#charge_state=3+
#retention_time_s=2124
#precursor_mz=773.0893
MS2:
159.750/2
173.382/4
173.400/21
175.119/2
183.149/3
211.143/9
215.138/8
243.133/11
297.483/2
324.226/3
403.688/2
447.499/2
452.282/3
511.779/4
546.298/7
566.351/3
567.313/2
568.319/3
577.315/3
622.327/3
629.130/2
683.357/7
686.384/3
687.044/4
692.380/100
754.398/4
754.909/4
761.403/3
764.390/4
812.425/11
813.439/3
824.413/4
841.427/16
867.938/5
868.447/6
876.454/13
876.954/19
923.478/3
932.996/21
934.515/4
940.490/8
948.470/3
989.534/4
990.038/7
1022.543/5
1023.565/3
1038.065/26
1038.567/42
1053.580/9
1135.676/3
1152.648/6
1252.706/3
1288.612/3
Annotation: y1 = 175.119, y5 = 546.298, y6 = 683.357, y7 = 754.398, y8 = 841.427, y9 = 940.490, y10 = 1053.580, y11 = 1152.648, y14²⁺ = 754.909, y15²⁺ = 812.425, y16²⁺ = 876.454, y17²⁺ = 932.996, y18²⁺ = 989.534, y19²⁺ = 1038.065, y19³⁺ = 692.380, b2 = 243.133, b5 = 566.351, y11-NH3²⁺ = 568.319, y16-NH3²⁺ = 867.938, a2 = 215.138, PLL internal = 324.226, PLLQD internal = 567.313, y16-NH3²⁺ M+1 = 868.447, y16²⁺ M+1 = 876.954, y18²⁺ M+1 = 990.038, y19²⁺ M+1 = 1038.567
Leading candidate: IEPLLQDEQVVLVSAHGNSLR (confidence 99%)
Precursor mass error: +1.0 ppm
Intensity explained: 76%
Cleavages seen: 14 of 20
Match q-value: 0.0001
Protein's organism: Ferrimicrobium acidiphilum
Neutral mass: 2316.246 Da
Residues the ladder does not order: I1-E2, E8-V10, G17-L20

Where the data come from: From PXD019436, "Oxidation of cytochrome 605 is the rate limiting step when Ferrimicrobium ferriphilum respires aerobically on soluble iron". Species: Ferrimicrobium acidiphilum DSM 19497. Sample conditions: run type: fraction series; strain: DSM 19497; material: cells; fraction: basic reverse phase fraction 10. enzyme=trypsin. Mass spectrometer Orbitrap Fusion, fragmentation HCD.